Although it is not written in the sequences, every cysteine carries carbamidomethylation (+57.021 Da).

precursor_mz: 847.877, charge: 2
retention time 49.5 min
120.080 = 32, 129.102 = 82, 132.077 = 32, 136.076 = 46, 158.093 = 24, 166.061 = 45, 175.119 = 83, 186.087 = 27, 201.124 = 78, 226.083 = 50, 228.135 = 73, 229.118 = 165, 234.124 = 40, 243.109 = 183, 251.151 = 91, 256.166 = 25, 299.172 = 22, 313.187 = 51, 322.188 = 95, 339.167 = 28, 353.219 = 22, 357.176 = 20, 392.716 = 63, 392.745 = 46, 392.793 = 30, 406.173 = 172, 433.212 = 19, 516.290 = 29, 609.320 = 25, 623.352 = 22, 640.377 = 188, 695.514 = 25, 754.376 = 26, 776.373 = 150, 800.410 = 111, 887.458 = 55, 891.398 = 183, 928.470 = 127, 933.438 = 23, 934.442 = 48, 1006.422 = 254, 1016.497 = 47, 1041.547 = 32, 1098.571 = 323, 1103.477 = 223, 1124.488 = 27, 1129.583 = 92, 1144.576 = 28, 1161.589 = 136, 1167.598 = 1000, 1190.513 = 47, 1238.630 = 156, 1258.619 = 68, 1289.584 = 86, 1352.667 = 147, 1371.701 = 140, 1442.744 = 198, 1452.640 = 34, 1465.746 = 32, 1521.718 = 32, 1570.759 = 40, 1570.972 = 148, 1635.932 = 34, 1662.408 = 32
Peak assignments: Imm-F 120.08, Imm-Y 136.08, y1-NH3 158.09, y1 175.12, b2-NH3 226.08, b2 243.11, b3 406.17, y5 776.37, y6 891.40, y7 1006.42, y8 1103.48, y9 1190.51, y10 1289.58, y11 1452.64
Suggested sequence: NQYVSPN[Deamidated]DFYQYR
Posterior probability: 99%
Other possibilities: none
Elemental formula: C77H103N19O25; Intensity explained: 26%; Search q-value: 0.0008; Protein: Uncharacterized protein (FUT82_14265, A0A0B7GWS4); Position in protein: 282-294; Observed mass: 1693.739 Da; Order taken from the database: N1-Q2, F9-Y12

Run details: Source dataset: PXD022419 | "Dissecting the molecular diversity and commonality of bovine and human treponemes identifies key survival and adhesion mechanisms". Sample details: organism: Treponema phagedenis; material: cell pellet. Enzymatic digestion was performed using trypsin. Analysis was carried out on Q Exactive.